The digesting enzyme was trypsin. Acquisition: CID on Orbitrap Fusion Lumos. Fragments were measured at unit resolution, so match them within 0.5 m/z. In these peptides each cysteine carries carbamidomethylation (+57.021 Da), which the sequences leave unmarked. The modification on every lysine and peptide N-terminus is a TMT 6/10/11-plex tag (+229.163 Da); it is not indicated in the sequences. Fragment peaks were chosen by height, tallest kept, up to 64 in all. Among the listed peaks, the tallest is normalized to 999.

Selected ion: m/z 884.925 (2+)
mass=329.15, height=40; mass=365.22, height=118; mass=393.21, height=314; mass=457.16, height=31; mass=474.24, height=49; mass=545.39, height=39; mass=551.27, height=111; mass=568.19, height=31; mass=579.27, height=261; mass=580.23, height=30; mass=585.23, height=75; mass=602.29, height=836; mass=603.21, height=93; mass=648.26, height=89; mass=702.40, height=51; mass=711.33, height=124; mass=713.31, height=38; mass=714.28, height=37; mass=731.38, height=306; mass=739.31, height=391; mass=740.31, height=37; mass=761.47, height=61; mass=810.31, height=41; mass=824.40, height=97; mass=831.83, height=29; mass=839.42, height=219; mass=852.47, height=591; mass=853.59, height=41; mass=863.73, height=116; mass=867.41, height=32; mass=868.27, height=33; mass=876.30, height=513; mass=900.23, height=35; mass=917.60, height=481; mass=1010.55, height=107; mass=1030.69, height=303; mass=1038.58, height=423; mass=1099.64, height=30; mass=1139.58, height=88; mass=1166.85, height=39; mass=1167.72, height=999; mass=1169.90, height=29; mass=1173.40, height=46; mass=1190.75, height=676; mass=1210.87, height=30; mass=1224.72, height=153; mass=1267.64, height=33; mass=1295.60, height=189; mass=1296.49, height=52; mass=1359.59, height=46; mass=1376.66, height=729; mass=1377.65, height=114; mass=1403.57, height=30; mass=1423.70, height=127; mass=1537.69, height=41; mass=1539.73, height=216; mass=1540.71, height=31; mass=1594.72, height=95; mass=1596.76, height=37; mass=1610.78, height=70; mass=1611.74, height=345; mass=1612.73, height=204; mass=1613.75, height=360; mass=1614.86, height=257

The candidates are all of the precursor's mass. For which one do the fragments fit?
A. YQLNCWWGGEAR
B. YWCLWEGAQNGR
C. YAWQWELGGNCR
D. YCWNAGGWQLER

Answer: B
Count the b and y ions that match: 4 for A, 19 for B, 3 for C and 10 for D.

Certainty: secure
Peak annotations: y3-NH3+ 329.15, a1+ 365.22, b1+ 393.21, y4-NH3+ 457.16, y4+ 474.24, y5+ 545.39, a2+ 551.27, b2+ 579.27, b2+ iso1 580.23, y6-NH3+ 585.23, y6+ 602.29, y6+ iso1 603.21, a3+ 711.33, y7-H2O+ 713.31, y7+ 731.38, b3+ 739.31, b3+ iso1 740.31, a4+ 824.40, b4+ 852.47, b4+ iso1 853.59, precursor-H2O++ 876.30, y8+ 917.60, a5+ 1010.55, y9+ 1030.69, b5+ 1038.58, a6+ 1139.58, b6+ 1167.72, y10-NH3+ 1173.40, y10+ 1190.75, b7+ 1224.72, a8+ 1267.64, b8+ 1295.60, b8+ iso1 1296.49, y11-NH3+ 1359.59, y11+ 1376.66, y11+ iso1 1377.65, b9+ 1423.70, b10+ 1537.69, b11+ 1594.72